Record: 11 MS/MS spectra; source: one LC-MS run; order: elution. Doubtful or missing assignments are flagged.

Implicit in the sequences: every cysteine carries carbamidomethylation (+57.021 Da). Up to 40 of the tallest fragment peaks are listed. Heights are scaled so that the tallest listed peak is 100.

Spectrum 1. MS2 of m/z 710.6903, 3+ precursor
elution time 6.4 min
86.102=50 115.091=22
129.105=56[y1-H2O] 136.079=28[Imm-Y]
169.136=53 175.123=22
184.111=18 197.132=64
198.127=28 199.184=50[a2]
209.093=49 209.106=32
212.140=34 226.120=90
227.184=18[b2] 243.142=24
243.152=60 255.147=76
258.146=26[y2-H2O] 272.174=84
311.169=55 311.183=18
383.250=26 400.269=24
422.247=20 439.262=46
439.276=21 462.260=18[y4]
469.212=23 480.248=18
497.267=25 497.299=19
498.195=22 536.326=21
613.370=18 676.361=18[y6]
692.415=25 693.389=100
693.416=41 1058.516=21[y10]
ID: IIYPQNETISSHADVSVEK [tentative]

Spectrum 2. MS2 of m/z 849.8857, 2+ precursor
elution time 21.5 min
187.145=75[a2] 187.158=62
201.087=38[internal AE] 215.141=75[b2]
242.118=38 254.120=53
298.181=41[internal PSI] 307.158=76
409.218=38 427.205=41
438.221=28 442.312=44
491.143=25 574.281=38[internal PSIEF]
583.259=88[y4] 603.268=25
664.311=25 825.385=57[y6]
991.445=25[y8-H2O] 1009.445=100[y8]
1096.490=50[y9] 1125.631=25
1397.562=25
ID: TISTAESPSIEFECK [fairly confident]

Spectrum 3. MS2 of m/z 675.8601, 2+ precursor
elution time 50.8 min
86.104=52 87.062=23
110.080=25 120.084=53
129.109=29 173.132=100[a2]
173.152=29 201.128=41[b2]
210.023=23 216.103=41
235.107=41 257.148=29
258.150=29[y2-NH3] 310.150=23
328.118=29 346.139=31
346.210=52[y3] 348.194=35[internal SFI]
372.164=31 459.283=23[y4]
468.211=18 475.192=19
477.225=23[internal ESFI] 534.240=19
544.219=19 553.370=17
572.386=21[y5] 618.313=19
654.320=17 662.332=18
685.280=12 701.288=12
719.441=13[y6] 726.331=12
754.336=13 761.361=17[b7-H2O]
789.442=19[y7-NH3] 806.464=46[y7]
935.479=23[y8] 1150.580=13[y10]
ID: SLSQESFILAQK [confident]

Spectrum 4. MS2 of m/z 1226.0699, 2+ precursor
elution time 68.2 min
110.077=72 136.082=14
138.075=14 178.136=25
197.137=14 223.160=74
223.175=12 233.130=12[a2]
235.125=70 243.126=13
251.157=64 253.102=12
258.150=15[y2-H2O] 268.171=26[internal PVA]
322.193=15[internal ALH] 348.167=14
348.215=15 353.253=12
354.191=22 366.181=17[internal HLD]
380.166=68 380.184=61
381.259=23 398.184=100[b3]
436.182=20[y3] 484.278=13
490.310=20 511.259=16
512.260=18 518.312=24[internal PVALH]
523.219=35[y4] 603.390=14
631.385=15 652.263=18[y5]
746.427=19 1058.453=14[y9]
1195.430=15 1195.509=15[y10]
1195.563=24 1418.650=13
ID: YPHIPVALHLDHGTTFESCEK [fairly confident]

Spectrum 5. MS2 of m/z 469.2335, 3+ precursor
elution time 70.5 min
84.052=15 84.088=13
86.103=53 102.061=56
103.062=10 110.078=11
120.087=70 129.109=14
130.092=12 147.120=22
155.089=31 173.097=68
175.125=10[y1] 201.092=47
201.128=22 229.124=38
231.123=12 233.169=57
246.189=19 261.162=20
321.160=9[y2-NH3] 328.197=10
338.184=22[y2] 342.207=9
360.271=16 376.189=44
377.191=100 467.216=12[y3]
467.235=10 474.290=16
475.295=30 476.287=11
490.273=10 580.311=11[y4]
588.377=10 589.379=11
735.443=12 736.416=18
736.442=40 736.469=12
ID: DEIHSMIIEYR [fairly confident]

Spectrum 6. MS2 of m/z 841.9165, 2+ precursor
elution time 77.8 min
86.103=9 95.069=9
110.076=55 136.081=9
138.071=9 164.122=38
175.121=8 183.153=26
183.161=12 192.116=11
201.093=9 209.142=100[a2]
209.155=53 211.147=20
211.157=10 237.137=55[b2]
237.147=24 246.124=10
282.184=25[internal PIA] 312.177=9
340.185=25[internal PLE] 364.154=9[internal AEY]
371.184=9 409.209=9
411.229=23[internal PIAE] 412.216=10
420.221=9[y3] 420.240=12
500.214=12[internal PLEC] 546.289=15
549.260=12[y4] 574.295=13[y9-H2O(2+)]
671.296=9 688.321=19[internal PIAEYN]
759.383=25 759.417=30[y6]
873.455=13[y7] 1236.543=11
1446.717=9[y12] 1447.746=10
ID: HVPIAEYNPLECIK [fairly confident]

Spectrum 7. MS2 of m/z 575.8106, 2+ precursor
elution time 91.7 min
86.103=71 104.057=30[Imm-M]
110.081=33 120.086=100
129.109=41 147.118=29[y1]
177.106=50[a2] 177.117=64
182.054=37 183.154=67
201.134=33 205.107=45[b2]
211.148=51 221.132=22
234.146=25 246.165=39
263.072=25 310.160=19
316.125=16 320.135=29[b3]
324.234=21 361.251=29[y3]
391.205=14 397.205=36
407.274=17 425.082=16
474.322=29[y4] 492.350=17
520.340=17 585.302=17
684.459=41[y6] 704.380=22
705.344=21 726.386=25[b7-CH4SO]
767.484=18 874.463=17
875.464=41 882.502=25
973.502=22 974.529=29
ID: GFDM[Oxidation]PLLTLK [confident]

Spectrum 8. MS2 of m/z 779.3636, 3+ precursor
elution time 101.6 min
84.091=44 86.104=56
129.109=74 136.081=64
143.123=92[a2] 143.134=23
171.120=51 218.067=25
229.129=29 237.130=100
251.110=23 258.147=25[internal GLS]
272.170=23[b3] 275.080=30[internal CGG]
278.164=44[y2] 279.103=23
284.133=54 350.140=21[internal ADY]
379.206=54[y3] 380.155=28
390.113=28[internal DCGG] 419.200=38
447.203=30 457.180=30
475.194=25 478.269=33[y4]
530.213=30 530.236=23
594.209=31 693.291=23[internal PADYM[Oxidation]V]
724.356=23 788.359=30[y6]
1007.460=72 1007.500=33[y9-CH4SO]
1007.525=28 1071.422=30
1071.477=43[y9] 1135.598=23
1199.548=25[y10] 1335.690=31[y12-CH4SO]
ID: GLTYDCGGLSLKPADYM[Oxidation]VTMK [fairly confident]

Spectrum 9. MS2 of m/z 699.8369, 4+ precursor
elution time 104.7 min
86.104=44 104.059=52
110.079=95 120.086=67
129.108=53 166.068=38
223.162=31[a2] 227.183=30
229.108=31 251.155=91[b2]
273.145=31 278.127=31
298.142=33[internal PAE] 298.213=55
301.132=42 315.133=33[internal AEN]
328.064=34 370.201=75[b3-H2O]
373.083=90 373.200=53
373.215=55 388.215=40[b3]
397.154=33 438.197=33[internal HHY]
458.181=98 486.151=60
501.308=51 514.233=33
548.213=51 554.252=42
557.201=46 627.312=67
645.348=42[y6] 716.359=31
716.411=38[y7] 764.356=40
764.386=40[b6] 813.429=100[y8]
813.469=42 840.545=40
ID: LHHYNVLHPMGFDSFGMPAENAAIK [fairly confident]

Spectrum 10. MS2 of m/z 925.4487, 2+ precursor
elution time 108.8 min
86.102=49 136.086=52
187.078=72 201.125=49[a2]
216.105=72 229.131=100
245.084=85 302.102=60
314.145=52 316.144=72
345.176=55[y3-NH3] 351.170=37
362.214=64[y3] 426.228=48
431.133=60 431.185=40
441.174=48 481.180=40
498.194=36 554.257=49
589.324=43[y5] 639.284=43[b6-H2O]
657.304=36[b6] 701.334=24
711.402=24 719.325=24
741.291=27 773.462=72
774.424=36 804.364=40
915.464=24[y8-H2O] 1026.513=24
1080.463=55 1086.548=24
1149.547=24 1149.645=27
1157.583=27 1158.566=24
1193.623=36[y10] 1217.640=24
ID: IDEGEILFENTNLNTK [tentative]

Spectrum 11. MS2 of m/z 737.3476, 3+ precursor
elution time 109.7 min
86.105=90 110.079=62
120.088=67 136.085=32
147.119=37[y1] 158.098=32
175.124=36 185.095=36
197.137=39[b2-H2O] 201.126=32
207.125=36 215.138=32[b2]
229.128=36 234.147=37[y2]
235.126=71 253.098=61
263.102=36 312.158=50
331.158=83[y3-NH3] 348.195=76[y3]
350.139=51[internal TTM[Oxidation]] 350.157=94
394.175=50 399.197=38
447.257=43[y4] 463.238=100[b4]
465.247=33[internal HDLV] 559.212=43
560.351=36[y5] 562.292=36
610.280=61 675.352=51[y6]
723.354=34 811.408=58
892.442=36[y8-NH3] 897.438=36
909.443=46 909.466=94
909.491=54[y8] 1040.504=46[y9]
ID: LTTM[Oxidation]SGTFDSLMPHDLVNSK [leaning] / LTTMSGTFDSLM[Oxidation]PHDLVNSK [doubtful]
Localization is not certain.

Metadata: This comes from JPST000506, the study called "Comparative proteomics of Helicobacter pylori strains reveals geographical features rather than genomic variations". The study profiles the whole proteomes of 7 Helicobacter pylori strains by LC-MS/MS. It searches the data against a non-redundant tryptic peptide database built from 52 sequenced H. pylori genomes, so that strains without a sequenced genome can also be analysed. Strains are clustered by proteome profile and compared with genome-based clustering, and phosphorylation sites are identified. Sample details: organism: Helicobacter pylori. Enzyme used for proteolysis: trypsin.